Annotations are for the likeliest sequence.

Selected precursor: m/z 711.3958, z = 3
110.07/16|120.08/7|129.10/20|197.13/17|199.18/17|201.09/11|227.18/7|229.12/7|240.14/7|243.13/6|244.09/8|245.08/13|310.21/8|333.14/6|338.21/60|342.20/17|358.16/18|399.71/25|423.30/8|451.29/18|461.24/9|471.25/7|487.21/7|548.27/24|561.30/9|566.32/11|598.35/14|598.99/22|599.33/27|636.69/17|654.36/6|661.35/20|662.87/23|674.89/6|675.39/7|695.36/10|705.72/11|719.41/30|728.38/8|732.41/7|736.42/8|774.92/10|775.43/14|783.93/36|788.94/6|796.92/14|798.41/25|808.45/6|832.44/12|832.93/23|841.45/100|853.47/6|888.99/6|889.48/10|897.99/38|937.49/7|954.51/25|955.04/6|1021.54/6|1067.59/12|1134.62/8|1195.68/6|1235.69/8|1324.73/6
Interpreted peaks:
- y3, 333.14
- y4, 461.24
- y5, 548.27
- y6, 661.35
- y7, 798.41
- y7^2+, 399.71
- y9, 954.51
- y10, 1067.59
- y11, 1195.68
- y11^2+, 598.35
- y12, 1324.73
- y12^2+, 662.87
- y13^2+, 719.41
- y14^2+, 783.93
- y15^2+, 841.45
- y16^2+, 897.99
- y16^3+, 598.99
- y17^3+, 636.69
- b3, 338.21
- b4, 451.29
- b5, 566.32
- b6, 695.36
- b7, 808.45
- b8, 937.49
- b11, 1235.69
- b13^2+, 736.42
- y2-18, 201.09
- y14-18^2+, 774.92
- y14-17^2+, 775.43
- y15-18^2+, 832.44
- y15-17^2+, 832.93
- y16-18^2+, 888.99
- y16-17^2+, 889.48
- a2, 197.13
- a3, 310.21
- a4, 423.30
- precursor-17^3+, 705.72
- internal-IL-28, 199.18
- internal-IL, 227.18
- internal-LD, 229.12
- internal-EI, 243.13
- internal-NE, 244.09
- internal-DE, 245.08
- internal-LLD, 342.20
- internal-LDE, 358.16
- internal-LLDE, 471.25
- internal-DEIE, 487.21
- imm H, 110.07
- y16^3+ isotope, 599.33
Candidate sequences:
- [-17.0265]-QILLDEIEKLGVHLSKNEA (confidence 99%)
Formula: C95H158N24O31
Monoisotopic mass: 2131.1525 Da
Precursor error: +6.1 ppm
Intensity explained: 87%
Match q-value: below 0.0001
From protein: Response regulator (DVU_1427, Q72C57)
Taxon: Nitratidesulfovibrio vulgaris
Observed mass: 2131.166 Da
Stretches of unproven order: Q1-I2, N17-A19

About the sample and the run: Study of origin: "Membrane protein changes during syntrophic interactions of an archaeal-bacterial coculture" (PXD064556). Organisms in this study: Nitratidesulfovibrio vulgaris str. Hildenborough and Methanococcus maripaludis S2. Conditions of this sample: material: whole cells; medium: CCMA medium, anaerobic, 37 °C; time: stationary phase. The enzyme used for digestion was trypsin. For these measurements the instrument was Orbitrap Exploris 480 and fragmentation was done by HCD.